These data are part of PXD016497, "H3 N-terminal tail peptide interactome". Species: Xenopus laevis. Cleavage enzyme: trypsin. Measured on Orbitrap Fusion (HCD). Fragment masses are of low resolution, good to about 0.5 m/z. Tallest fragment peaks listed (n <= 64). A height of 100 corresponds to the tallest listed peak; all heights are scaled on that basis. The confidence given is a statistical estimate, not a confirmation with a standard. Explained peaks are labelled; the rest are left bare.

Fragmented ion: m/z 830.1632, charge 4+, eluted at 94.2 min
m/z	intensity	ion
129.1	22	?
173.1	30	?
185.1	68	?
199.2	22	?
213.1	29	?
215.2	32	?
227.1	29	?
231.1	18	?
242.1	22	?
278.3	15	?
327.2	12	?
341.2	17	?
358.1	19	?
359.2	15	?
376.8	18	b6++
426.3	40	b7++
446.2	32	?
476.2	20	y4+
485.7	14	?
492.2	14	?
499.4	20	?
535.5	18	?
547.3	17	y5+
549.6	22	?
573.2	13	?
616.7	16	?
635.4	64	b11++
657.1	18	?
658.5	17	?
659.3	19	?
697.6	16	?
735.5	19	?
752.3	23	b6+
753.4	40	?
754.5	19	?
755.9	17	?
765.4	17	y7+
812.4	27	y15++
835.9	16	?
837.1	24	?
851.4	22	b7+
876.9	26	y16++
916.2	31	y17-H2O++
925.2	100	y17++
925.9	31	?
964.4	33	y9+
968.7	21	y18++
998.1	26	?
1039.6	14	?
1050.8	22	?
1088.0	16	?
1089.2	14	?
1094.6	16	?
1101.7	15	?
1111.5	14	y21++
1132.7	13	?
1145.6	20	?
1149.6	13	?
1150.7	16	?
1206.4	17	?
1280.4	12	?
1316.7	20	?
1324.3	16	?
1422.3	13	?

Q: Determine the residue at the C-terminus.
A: R, arginine.

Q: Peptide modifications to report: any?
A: No reportable modification.

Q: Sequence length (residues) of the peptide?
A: Residue count: 30.

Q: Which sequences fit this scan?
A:
* SQDHFHVFVGDLSPEITTDDIKAAFAPFGR (secure)

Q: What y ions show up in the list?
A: y4, y5, y7, y9, y15, y16, y17, y18 and y21.

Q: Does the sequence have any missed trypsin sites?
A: Uncut after K22; total 1.

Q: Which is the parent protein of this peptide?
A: Cytotoxic granule associated RNA binding protein TIA1 (tia1.L, Q68EU5), residues 102 to 131.

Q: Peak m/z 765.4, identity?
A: That peak, m/z 765.4, is y7+: the last 7 residues (AFAPFGR), charge 1+.